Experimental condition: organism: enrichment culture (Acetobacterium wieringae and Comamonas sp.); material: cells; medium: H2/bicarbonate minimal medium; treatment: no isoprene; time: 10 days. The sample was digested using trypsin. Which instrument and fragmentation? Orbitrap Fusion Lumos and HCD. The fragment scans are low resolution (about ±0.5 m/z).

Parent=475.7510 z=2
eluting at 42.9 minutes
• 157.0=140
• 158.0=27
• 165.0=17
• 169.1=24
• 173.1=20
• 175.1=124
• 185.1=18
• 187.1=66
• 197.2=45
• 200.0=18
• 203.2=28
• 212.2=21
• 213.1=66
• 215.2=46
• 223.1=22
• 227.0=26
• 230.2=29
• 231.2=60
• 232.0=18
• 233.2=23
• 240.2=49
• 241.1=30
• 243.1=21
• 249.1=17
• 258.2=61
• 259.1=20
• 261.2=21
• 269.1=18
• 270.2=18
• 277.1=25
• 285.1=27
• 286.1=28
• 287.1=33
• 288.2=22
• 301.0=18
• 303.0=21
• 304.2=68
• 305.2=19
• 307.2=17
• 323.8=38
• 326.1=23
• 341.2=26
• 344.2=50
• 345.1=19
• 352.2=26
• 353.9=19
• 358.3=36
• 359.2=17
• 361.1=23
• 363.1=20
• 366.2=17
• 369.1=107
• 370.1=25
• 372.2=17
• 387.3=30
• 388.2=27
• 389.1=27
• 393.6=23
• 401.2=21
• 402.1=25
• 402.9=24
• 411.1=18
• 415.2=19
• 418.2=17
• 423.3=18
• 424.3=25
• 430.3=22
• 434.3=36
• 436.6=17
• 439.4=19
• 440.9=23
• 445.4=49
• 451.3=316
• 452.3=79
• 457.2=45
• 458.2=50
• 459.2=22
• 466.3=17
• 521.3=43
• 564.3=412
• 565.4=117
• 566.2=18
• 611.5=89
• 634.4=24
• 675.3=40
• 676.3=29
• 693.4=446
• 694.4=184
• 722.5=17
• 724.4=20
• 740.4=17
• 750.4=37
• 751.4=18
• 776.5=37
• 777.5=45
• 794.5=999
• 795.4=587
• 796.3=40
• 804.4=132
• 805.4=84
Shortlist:
  (carb)-ITELFER (prob. 85%)
Modified residues: carbamylation on the N-terminus
Chemical formula: C42H67N11O14
Calculated monoisotopic mass: 949.4869 Da
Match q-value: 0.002
Neutral mass: 949.487 Da
Residues the ladder does not order: none
Annotation:
ion	m/z
b1	157.0
y1	175.1
a2	230.2
b2-18	240.2
b2	258.2
y2-17	287.1
y2	304.2
b3-18	369.1
b3-18 iso1	370.1
b3	387.3
y3-17	434.3
y3	451.3
y3 iso1	452.3
y4	564.3
y4 iso1	565.4
y5-18	675.3
y5	693.4
y5 iso1	694.4
y6	794.5
y6 iso1	795.4